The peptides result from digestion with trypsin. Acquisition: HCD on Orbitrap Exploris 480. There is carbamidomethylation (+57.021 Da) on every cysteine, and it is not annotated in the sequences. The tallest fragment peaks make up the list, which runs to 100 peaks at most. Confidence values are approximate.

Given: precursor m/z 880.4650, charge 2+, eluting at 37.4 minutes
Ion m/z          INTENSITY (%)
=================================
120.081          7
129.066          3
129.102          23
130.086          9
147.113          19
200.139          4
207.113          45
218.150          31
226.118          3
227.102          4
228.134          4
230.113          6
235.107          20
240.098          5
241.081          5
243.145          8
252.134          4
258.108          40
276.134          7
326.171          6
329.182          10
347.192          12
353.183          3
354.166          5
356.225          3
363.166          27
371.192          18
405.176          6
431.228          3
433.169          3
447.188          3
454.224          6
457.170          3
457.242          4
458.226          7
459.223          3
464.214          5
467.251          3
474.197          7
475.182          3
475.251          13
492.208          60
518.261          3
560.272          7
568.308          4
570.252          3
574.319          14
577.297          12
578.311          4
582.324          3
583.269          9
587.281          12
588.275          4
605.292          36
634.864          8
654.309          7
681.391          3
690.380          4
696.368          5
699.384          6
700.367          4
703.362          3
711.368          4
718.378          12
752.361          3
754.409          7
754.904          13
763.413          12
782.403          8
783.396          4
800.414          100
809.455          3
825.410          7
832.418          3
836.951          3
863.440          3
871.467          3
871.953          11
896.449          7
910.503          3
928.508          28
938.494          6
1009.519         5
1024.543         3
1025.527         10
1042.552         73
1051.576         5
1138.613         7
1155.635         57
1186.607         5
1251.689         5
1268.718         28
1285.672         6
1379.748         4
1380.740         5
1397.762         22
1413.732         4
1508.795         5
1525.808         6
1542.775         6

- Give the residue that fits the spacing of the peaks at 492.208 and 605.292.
  Difference 113.084, in line with leucine or isoleucine (L/I) (residue mass 113.084).

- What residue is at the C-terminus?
  K, lysine.

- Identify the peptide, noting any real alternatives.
  SFQELINKPEVQEAK, 99%

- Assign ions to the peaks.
  147.113 -> y1; 218.150 -> y2; 347.192 -> y3; 475.251 -> y4; 574.319 -> y5; 703.362 -> y6; 800.414 -> y7; 928.508 -> y8; 1042.552 -> y9; 1155.635 -> y10; 1268.718 -> y11; 634.864 -> y11^2+; 1397.762 -> y12; 699.384 -> y12^2+; 1525.808 -> y13; 763.413 -> y13^2+; 836.951 -> y14^2+; 235.107 -> b2; 363.166 -> b3; 492.208 -> b4; 605.292 -> b5; 718.378 -> b6; 832.418 -> b7; 1186.607 -> b10; 1285.672 -> b11; 1413.732 -> b12; 1542.775 -> b13; 129.102 -> y1-H2O; 130.086 -> y1-NH3; 200.139 -> y2-H2O; 329.182 -> y3-H2O; 457.242 -> y4-H2O; 458.226 -> y4-NH3; 782.403 -> y7-H2O; 910.503 -> y8-H2O; 1024.543 -> y9-H2O; 1025.527 -> y9-NH3; 1138.613 -> y10-NH3; 1251.689 -> y11-NH3; 1379.748 -> y12-H2O; 1380.740 -> y12-NH3; 690.380 -> y12-H2O^2+; 1508.795 -> y13-NH3; 754.409 -> y13-H2O^2+; 754.904 -> y13-NH3^2+; 474.197 -> b4-H2O; 475.182 -> b4-NH3; 587.281 -> b5-H2O; 700.367 -> b6-H2O; 207.113 -> a2; 464.214 -> a4; 577.297 -> a5; 871.467 -> precursor-H2O^2+; 871.953 -> precursor-NH3^2+; 227.102 -> int. PE; 228.134 -> int. IN; 230.113 -> int. QE-CO; 240.098 -> int. QE-H2O; 243.145 -> int. NK; 258.108 -> int. QE; 276.134 -> int. FQ; 326.171 -> int. PEV; 353.183 -> int. QEL-H2O; 371.192 -> int. QEL; 405.176 -> int. FQE; 518.261 -> int. FQEL; 583.269 -> int. PEVQE; 654.309 -> int. PEVQEA; 120.081 -> immonium F

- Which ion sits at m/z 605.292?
  The peak at m/z 605.292 is b5: the first 5 residues (SFQEL), charge 1+.

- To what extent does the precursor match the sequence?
  Taking 880.4649 as the calculated m/z, the error equals +0.1 ppm.